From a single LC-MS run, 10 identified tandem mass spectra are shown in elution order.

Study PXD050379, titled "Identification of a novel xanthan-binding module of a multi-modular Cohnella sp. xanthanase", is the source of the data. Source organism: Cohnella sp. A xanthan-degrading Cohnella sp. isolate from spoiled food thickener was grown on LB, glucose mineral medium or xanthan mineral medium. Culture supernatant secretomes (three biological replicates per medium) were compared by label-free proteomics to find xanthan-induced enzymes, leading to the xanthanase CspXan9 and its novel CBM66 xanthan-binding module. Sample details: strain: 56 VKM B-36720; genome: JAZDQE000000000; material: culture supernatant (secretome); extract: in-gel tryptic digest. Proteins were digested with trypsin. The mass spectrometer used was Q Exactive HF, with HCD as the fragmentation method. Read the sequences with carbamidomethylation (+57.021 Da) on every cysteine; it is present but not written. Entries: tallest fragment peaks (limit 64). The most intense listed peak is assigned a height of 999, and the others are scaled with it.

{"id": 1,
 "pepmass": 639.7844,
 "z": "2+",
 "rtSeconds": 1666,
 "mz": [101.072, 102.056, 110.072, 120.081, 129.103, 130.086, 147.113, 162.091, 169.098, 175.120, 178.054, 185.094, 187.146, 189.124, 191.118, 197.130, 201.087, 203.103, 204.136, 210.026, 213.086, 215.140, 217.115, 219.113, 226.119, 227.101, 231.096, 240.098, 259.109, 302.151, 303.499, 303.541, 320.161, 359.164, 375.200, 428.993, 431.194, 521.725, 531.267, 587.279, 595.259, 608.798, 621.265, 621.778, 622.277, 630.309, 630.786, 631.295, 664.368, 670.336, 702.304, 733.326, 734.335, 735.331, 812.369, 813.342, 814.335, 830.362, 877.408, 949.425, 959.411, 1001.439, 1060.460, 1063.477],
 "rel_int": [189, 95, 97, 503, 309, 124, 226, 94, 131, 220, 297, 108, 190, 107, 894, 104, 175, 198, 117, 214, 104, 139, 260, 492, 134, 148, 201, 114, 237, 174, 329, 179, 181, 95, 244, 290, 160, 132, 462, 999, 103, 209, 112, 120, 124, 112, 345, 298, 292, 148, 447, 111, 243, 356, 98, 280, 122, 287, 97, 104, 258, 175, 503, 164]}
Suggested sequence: AFTEQDPDGNGK (confident)
Mods: none; Elemental formula: C53H79N15O22; Precursor neutral mass: 1277.554 Da
Labelled peaks: 101.072 (immonium Q), 102.056 (immonium E), 120.081 (immonium F), 129.103 (y1-H2O), 130.086 (y1-NH3), 147.113 (y1), 185.094 (int(DP-CO)), 191.118 (a2), 203.103 (int(TE-CO)), 204.136 (y2), 213.086 (int(DP)), 219.113 (b2), 231.096 (int(TE)), 302.151 (b3-H2O), 320.161 (b3), 375.200 (y4), 431.194 (b4-H2O), 521.725 (y10-H2O(2+)), 587.279 (y6), 595.259 (y11-H2O(2+)), 630.786 (precursor-H2O(2+)), 702.304 (y7), 812.369 (y8-H2O), 813.342 (y8-NH3), 830.362 (y8), 959.411 (y9), 1060.460 (y10)

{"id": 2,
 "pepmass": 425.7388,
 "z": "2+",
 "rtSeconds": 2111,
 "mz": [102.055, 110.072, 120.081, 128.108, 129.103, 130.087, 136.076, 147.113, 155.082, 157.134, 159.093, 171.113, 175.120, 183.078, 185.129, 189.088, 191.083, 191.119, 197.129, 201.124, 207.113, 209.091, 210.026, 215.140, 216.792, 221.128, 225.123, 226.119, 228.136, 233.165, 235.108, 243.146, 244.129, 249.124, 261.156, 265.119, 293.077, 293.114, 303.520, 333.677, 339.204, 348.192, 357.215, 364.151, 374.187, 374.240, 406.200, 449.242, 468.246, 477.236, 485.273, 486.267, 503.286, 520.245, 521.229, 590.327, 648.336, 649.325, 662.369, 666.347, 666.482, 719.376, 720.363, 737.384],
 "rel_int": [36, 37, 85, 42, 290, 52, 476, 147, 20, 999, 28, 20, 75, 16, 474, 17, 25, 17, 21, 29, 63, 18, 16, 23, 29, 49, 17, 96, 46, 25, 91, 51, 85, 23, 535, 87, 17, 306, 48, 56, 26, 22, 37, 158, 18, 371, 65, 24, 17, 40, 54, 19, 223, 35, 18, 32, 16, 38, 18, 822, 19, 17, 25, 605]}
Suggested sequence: LAYEINK (confident)
Mods: none; Elemental formula: C39H63N9O12; Precursor neutral mass: 849.463 Da
Labelled peaks: 102.055 (immonium E), 129.103 (y1-H2O), 130.087 (y1-NH3), 136.076 (immonium Y), 147.113 (y1), 157.134 (a2), 185.129 (b2), 207.113 (int(AY-CO)), 228.136 (int(IN)), 235.108 (int(AY)), 243.146 (y2-H2O), 244.129 (y2-NH3), 261.156 (y2), 265.119 (int(YE-CO)), 293.114 (int(YE)), 333.677 (y5(2+)), 348.192 (b3), 357.215 (y3-NH3), 364.151 (int(AYE)), 374.240 (y3), 406.200 (int(YEI)), 449.242 (a4), 477.236 (b4), 485.273 (y4-H2O), 503.286 (y4), 520.245 (int(YEIN)), 648.336 (y5-H2O), 649.325 (y5-NH3), 666.347 (y5), 719.376 (y6-H2O), 720.363 (y6-NH3), 737.384 (y6)

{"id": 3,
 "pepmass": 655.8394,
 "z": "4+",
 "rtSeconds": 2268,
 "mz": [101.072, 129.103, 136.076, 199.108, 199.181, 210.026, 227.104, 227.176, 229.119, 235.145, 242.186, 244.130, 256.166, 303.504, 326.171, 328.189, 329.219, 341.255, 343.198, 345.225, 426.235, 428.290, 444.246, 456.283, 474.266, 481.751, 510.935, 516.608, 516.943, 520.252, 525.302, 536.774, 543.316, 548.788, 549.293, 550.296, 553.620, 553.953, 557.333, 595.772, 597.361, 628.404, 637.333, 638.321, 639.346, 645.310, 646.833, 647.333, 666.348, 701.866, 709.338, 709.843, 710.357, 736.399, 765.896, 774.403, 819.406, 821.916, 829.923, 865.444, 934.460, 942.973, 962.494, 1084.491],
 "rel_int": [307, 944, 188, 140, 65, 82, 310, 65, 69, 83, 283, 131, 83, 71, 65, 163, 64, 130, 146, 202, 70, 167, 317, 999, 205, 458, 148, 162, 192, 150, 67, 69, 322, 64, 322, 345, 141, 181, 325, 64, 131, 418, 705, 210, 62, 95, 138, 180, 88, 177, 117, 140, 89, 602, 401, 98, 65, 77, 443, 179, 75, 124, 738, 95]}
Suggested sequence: LKVYAGAEHPHQAQQPEVYELRG (confident)
Mods: none; Elemental formula: C117H178N34O35; Precursor neutral mass: 2619.328 Da
Labelled peaks: 101.072 (immonium Q), 136.076 (immonium Y), 242.186 (b2), 326.171 (int(PEV)), 341.255 (b3), 345.225 (y3), 474.266 (y4), 481.751 (y8(2+)), 510.935 (b14(3+)), 536.774 (y9-H2O(2+)), 553.620 (b15(3+)), 553.953 (b15(3+) iso1), 637.333 (y5), 666.348 (b12(2+)), 701.866 (b13(2+)), 736.399 (y6), 765.896 (b14(2+)), 829.923 (b15(2+)), 865.444 (y7), 934.460 (b17-NH3(2+)), 942.973 (b17(2+)), 962.494 (y8)

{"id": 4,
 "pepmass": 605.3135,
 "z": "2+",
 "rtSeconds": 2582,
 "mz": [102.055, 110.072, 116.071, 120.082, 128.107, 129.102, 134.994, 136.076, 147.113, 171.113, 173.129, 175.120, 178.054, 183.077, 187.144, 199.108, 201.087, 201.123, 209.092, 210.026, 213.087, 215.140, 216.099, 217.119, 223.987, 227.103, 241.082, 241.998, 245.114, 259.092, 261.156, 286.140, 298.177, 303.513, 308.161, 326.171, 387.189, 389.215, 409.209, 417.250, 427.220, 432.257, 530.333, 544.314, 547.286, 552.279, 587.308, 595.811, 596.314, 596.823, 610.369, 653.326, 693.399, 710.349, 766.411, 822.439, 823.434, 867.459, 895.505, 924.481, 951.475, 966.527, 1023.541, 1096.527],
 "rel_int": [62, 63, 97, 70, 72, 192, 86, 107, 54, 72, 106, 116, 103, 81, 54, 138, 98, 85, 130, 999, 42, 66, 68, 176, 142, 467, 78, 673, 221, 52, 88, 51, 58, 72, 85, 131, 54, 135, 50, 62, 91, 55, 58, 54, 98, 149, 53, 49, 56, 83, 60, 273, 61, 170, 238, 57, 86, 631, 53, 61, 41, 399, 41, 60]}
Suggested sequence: IGDTLYDGSLR (probable)
Mods: none; Elemental formula: C52H84N14O19; Precursor neutral mass: 1208.612 Da
Labelled peaks: 136.076 (immonium Y), 171.113 (b2), 175.120 (y1), 286.140 (b3), 387.189 (b4), 432.257 (y4), 547.286 (y5), 710.349 (y6), 823.434 (y7), 924.481 (y8), 1096.527 (y10)

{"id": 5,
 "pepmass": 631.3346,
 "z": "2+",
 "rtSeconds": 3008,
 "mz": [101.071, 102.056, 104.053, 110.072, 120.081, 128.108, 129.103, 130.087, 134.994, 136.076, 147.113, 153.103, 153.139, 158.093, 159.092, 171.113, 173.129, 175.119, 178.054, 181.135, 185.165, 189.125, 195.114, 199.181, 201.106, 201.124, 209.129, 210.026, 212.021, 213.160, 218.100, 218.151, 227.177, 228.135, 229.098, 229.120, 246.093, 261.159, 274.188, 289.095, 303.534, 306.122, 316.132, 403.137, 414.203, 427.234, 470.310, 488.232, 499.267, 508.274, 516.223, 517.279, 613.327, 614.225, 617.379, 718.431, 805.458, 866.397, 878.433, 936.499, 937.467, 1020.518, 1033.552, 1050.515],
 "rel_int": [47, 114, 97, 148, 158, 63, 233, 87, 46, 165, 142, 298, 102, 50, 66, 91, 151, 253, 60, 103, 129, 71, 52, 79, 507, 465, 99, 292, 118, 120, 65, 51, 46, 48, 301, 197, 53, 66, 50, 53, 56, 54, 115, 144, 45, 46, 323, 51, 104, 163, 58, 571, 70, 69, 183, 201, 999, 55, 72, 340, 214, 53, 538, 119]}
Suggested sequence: VEPMSTFPVVR (confident)
Mods: none; Elemental formula: C57H92N14O16S; Precursor neutral mass: 1260.655 Da
Labelled peaks: 102.056 (immonium E), 104.053 (immonium M), 120.081 (immonium F), 158.093 (y1-NH3), 175.119 (y1), 201.124 (a2), 229.120 (b2), 274.188 (y2), 316.132 (int(PMS)), 470.310 (y4), 508.274 (y9-H2O(2+)), 517.279 (y9(2+)), 617.379 (y5), 718.431 (y6), 805.458 (y7), 936.499 (y8), 1033.552 (y9)

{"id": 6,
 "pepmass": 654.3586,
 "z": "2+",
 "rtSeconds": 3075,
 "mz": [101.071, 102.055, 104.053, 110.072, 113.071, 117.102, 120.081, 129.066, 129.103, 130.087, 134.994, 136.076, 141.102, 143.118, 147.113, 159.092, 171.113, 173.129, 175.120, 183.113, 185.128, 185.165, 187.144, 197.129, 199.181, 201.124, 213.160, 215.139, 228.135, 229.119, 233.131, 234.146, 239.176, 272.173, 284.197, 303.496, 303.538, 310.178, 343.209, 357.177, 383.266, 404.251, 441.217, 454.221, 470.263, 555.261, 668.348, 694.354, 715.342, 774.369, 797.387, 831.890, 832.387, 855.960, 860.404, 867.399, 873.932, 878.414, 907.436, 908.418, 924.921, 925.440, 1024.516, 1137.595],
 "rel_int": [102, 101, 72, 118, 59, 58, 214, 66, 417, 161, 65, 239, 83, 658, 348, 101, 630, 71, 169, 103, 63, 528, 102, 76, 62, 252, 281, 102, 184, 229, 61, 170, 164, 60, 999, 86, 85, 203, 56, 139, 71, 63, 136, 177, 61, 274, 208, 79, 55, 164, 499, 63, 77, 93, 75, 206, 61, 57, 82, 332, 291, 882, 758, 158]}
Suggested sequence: GIIVQEINMYK (confident)
Mods: none; Elemental formula: C59H98N14O17S; Precursor neutral mass: 1306.703 Da
Labelled peaks: 101.071 (immonium Q), 102.055 (immonium E), 104.053 (immonium M), 129.103 (y1-H2O), 130.087 (y1-NH3), 136.076 (immonium Y), 143.118 (a2), 147.113 (y1), 171.113 (b2), 185.165 (int(IV-CO)), 213.160 (int(IV)), 228.135 (int(VQ)), 284.197 (b3), 310.178 (y2), 357.177 (int(VQE)), 383.266 (b4), 441.217 (y3), 454.221 (y7-H2O(2+)), 470.263 (int(IVQE)), 555.261 (y4), 668.348 (y5), 797.387 (y6), 907.436 (y7-H2O), 908.418 (y7-NH3), 925.440 (y7), 1024.516 (y8), 1137.595 (y9)

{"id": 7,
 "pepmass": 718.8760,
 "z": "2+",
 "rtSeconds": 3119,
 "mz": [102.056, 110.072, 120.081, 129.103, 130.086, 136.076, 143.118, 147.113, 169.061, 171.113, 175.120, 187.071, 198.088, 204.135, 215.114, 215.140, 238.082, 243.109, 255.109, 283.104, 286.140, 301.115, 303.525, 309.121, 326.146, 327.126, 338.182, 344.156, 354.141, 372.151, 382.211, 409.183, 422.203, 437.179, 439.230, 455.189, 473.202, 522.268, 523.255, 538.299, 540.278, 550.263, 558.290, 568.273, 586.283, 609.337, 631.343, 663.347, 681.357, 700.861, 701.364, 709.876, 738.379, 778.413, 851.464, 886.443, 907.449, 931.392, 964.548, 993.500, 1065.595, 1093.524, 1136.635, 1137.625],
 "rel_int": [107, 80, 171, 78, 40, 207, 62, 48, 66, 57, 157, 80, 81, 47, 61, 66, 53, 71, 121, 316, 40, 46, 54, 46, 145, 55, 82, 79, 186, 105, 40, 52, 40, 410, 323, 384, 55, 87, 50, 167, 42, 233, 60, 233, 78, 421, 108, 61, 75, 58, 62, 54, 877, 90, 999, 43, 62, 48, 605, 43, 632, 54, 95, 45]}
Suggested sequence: EGGGATLIEAVTYR (confident)
Mods: none; Elemental formula: C62H101N17O22; Precursor neutral mass: 1435.737 Da
Labelled peaks: 102.056 (a1), 136.076 (immonium Y), 143.118 (int(AV-CO)), 169.061 (b2-H2O), 171.113 (int(AV)), 175.120 (y1), 187.071 (b2), 215.140 (int(TL)), 243.109 (int(GGGA)), 283.104 (b4-H2O), 301.115 (b4), 338.182 (y2), 344.156 (a5), 354.141 (b5-H2O), 372.151 (b5), 422.203 (y3-NH3), 439.230 (y3), 455.189 (b6-H2O), 473.202 (b6), 538.299 (y4), 558.290 (a7), 568.273 (b7-H2O), 586.283 (b7), 609.337 (y5), 681.357 (b8-H2O), 738.379 (y6), 851.464 (y7), 964.548 (y8), 1065.595 (y9), 1136.635 (y10)

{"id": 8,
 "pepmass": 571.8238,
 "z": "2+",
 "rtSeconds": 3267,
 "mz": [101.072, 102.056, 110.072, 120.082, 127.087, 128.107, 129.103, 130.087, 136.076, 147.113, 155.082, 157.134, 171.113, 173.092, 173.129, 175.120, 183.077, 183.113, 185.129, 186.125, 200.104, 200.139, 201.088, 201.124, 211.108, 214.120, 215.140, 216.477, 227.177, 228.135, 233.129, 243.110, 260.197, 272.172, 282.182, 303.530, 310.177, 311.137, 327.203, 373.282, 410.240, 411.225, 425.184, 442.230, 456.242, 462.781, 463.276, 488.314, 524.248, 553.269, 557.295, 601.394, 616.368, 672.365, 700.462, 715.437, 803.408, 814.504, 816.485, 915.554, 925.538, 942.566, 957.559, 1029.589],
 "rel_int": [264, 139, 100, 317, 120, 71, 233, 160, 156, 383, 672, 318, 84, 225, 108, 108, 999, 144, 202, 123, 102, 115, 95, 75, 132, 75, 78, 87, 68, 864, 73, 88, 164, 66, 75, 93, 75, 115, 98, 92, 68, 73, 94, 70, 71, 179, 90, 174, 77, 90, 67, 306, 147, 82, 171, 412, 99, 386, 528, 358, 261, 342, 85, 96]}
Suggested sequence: [Acetyl]-SAQNVLDLIK (confident)
Mods: acetylation on the N-terminus; Elemental formula: C50H87N13O17; Precursor neutral mass: 1141.633 Da
Labelled peaks: 101.072 (immonium Q), 102.056 (a1), 129.103 (y1-H2O), 130.087 (y1-NH3), 147.113 (y1), 173.092 (a2), 183.077 (b2-H2O), 201.088 (b2), 260.197 (y2), 311.137 (b3-H2O), 373.282 (y3), 425.184 (b4-H2O), 442.230 (int(NVLD)), 462.781 (y8-H2O(2+)), 463.276 (y8-NH3(2+)), 488.314 (y4), 524.248 (b5-H2O), 601.394 (y5), 700.462 (y6), 814.504 (y7), 925.538 (y8-NH3), 942.566 (y8)
Another precursor seems to contribute: LNVTVEQVIK (2+), giving 228.135 (b2), 327.203 (b3), 616.368 (y5), 715.437 (y6), 816.485 (y7), 915.554 (y8), 1029.589 (y9)

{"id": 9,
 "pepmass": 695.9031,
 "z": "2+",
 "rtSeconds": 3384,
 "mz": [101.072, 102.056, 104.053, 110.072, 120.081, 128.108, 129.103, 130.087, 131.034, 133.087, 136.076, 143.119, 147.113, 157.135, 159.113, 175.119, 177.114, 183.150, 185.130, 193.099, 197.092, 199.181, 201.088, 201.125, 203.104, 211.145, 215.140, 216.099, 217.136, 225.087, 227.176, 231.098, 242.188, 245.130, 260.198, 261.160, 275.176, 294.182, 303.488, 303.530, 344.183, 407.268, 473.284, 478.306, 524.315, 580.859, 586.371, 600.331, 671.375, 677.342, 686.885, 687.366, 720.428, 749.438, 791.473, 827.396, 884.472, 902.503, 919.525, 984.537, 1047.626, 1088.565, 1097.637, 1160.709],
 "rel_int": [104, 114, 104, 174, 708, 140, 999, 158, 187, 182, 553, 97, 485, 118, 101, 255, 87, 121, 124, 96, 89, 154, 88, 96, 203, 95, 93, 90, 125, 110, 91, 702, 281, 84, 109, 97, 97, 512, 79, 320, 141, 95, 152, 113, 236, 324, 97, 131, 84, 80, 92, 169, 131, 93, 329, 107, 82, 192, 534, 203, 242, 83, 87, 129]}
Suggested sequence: TEIKQAIEAIFK (confident)
Mods: none; Elemental formula: C64H107N15O19; Precursor neutral mass: 1389.792 Da
Labelled peaks: 101.072 (immonium Q), 102.056 (immonium E), 120.081 (immonium F), 129.103 (y1-H2O), 130.087 (y1-NH3), 147.113 (y1), 157.135 (int(AI-CO)), 185.130 (int(AI)), 201.088 (int(EA)), 203.104 (a2), 231.098 (b2), 242.188 (int(IK)), 261.160 (int(IF)), 294.182 (y2), 344.183 (b3), 407.268 (y3), 478.306 (y4), 524.315 (y9(2+)), 580.859 (y10(2+)), 600.331 (b5), 671.375 (b6), 720.428 (y6), 791.473 (y7), 902.503 (y8-NH3), 919.525 (y8), 984.537 (b9), 1047.626 (y9), 1097.637 (b10), 1160.709 (y10)

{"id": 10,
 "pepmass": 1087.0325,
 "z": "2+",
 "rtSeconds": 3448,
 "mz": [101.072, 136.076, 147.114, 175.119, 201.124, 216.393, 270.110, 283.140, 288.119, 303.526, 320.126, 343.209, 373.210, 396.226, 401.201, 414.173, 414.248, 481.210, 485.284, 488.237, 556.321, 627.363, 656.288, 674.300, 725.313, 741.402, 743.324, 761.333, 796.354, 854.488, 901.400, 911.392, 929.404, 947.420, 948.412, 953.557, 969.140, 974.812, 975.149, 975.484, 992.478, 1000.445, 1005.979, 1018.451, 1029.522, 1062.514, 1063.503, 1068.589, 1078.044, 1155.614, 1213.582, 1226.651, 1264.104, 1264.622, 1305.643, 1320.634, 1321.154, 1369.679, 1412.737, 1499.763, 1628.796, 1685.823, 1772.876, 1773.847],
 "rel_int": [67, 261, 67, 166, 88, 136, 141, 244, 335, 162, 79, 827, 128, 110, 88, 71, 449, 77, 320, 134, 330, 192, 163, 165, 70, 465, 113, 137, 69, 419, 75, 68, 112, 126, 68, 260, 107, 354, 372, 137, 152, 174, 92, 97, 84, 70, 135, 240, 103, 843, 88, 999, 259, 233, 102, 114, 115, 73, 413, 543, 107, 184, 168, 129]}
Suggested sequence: ATDLSGEAWATDVVNSAAAPAR (probable)
Mods: none; Elemental formula: C92H145N27O34; Precursor neutral mass: 2172.050 Da
Labelled peaks: 175.119 (y1), 270.110 (b3-H2O), 288.119 (b3), 343.209 (y3), 373.210 (a4), 401.201 (b4), 414.248 (y4), 485.284 (y5), 488.237 (b5), 556.321 (y6), 656.288 (b7-H2O), 674.300 (b7), 992.478 (y20-NH3(2+)), 1499.763 (y15), 1628.796 (y16), 1685.823 (y17)